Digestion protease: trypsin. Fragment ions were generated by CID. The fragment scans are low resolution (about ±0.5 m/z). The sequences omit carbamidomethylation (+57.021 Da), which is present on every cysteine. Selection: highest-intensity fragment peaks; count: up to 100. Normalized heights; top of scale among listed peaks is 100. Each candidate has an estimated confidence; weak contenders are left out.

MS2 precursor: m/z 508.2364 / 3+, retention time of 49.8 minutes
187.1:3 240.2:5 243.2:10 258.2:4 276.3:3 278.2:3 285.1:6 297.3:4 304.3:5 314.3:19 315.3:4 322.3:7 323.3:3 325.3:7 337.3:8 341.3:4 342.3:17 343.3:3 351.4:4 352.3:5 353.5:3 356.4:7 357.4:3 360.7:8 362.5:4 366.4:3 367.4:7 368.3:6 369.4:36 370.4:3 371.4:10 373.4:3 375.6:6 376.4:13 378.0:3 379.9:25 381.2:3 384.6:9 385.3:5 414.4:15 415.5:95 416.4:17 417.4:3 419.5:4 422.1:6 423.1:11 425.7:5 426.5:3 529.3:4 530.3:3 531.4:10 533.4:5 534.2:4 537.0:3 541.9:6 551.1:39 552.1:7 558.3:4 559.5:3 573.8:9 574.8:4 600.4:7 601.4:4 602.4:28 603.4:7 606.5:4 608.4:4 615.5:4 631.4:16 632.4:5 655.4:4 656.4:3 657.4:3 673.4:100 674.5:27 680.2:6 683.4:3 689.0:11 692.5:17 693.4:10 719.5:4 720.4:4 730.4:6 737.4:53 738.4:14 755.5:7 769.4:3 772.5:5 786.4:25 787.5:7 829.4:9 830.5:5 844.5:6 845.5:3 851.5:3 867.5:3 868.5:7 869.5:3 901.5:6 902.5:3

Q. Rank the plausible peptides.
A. TREGNDLWQEM[+15.9949]K
Estimated confidence: 99%
Competing matches: none close

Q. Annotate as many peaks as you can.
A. 423.1 is y3 | 737.4 is y5 | 258.2 is b2 | 558.3 is b5 | 673.4 is b6 | 786.4 is b7 | 689.0 is b11^2 | 531.4 is y8-H2O^2 | 369.4 is y5^2 or b3-H2O | 551.1 is y4 or b9^2 | 674.5 is b6 iso1 | 738.4 is y5 iso1 | 787.5 is b7 iso1